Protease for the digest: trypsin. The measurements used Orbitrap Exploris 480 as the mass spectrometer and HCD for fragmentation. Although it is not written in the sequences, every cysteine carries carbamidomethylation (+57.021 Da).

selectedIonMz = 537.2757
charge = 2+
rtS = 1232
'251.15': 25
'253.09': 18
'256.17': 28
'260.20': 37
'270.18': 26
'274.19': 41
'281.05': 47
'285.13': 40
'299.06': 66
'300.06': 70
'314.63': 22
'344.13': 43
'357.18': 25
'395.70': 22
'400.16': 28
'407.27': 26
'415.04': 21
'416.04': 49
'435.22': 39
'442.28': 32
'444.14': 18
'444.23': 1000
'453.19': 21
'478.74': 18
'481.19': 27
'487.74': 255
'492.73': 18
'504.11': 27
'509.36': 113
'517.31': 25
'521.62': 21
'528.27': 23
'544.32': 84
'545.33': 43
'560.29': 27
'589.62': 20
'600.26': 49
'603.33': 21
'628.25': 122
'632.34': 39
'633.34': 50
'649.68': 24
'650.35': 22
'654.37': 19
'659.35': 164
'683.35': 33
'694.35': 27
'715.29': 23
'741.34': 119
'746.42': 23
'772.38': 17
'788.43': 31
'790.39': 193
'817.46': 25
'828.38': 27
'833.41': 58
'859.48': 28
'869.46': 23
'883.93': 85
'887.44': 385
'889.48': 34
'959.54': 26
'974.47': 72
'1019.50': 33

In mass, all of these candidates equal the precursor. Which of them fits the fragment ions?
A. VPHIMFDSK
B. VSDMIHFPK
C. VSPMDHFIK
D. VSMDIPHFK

Select C (VSPMDHFIK). Number of matched b and y ions: 2 for A, 4 for B, 10 for C and 4 for D.

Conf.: 99%
Peaks accounted for:
253.09  int. DH
256.17  a3
260.20  y2
285.13  int. HF
344.13  int. PMD
395.70  y6++
400.16  int. DHF
407.27  y3
435.22  y7-H2O++
444.23  y7++
478.74  y8-H2O++
481.19  int. PMDH
487.74  y8++
528.27  prec-H2O++
544.32  y4
628.25  int. PMDHF
659.35  y5
741.34  int. PMDHFI
772.38  y6-H2O
790.39  y6
887.44  y7
974.47  y8